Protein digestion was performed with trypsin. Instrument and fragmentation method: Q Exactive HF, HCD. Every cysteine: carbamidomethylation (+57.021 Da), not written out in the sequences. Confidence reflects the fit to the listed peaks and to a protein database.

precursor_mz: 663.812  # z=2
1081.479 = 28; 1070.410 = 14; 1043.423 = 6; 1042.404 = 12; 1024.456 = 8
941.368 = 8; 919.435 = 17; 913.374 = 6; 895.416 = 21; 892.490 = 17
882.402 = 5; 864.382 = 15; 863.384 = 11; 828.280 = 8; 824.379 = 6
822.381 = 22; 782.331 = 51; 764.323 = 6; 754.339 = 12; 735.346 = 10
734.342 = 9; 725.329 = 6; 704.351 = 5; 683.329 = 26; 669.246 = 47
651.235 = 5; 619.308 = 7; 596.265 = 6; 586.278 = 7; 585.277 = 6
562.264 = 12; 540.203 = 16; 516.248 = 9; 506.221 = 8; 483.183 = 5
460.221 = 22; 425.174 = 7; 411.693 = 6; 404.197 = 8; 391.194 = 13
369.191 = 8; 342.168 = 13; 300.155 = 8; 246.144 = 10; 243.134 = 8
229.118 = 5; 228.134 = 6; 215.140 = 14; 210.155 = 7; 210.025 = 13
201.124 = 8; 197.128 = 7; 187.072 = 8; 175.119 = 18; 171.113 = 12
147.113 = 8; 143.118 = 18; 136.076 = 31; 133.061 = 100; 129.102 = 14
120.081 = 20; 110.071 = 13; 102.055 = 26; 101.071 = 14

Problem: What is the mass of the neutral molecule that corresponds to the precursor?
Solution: That works out to 1325.609 Da: (m/z − 1.00728) × 2.

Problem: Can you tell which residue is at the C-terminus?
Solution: Residue: asparagine (N).

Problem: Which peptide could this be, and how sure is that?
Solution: ADTHDEILEGLN
How sure: confident, 99%

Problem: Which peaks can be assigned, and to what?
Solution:
133.061,y1
246.144,y2
187.072,b2
425.174,b4
540.203,b5
669.246,b6
782.331,b7
895.416,b8
1024.456,b9
1081.479,b10
228.134,y2-H2O
229.118,y2-NH3
562.264,y10-NH3^2+
651.235,b6-H2O
764.323,b7-H2O
754.339,a7
300.155,LEG internal
483.183,THDE internal
102.055,Imm-E
110.071,Imm-H

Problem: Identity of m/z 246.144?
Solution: m/z 246.144 represents y2, namely the last 2 residues (LN), charge 1+.

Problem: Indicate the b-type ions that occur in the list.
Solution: b2, b4, b5, b6, b7, b8, b9 and b10.